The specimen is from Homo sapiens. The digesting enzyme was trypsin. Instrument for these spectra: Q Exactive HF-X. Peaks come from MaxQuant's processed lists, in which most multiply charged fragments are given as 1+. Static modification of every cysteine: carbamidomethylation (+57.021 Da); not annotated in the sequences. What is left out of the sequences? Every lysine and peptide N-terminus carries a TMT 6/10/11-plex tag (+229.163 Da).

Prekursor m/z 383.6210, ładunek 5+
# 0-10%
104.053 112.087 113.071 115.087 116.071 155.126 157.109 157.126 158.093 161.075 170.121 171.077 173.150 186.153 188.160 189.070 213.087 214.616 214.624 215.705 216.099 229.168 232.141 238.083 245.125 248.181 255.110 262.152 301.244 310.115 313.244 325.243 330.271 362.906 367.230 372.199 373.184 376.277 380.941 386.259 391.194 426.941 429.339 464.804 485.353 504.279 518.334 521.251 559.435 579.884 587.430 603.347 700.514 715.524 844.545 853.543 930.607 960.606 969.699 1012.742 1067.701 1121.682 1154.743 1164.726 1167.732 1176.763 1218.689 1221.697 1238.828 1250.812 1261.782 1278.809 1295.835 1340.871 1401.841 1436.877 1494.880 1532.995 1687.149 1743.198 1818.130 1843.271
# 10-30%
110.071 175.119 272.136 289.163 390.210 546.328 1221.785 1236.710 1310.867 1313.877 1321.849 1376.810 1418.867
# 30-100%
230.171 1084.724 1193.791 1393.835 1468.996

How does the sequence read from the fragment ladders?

With m/z 383.6210 and charge 5+, the precursor has a neutral mass of 1913.069 Da.

y fragments, read from the C-terminus, starting with one water and one proton (19.018):
y1 175.119: +156.101 = R
y2 289.163: +114.044 = N
y3 390.210: +101.047 = T
y4 521.251: +131.041 = M
Between the last y ion and the whole peptide (MH+): 1392.82 = a gap that this step does not resolve

We read the b series from the N-terminus, starting from a proton (1.007):
b1 587.430: +586.423 = K(+229.16) with the terminal +229.16
b2 700.514: +113.084 = L/I
b4 969.699: +269.185 = a gap that may be L/I + R (this step gives no order)
b5 1084.724: +115.025 = D
b6 1221.785: +137.061 = H
b7 1278.809: +57.024 = G
b8 1393.835: +115.026 = D

Putting the steps together: KL[gap 269.185]DHGDMTNR. This is not a full sequence. Each L may be isoleucine.

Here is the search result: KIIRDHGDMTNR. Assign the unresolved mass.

269.185 Da is IR, whose residues add up to 269.185.
The peptide's calculated mass is 1913.067 Da.

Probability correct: 0.99
Peak annotations: 104.053 immonium M, 110.071 immonium H, 112.087 immonium R-NH3, 157.109 y1-H2O+, 158.093 y1-NH3+, 175.119 y1+, 216.099 int TN, 230.171 whole tag, 272.136 y2-NH3+, 289.163 y2+, 310.115 int DHG, 372.199 y3-H2O+, 373.184 y3-NH3+, 390.210 y3+, 426.941 b7+++, 485.353 b4++, 521.251 y4+, 559.435 a1+, 587.430 b1+, 700.514 b2+, 969.699 b4+, 1067.701 b5-NH3+, 1084.724 b5+, 1193.791 a6+, 1221.785 b6+, 1250.812 a7+, 1261.782 b7-NH3+, 1278.809 b7+, 1376.810 b8-NH3+, 1393.835 b8+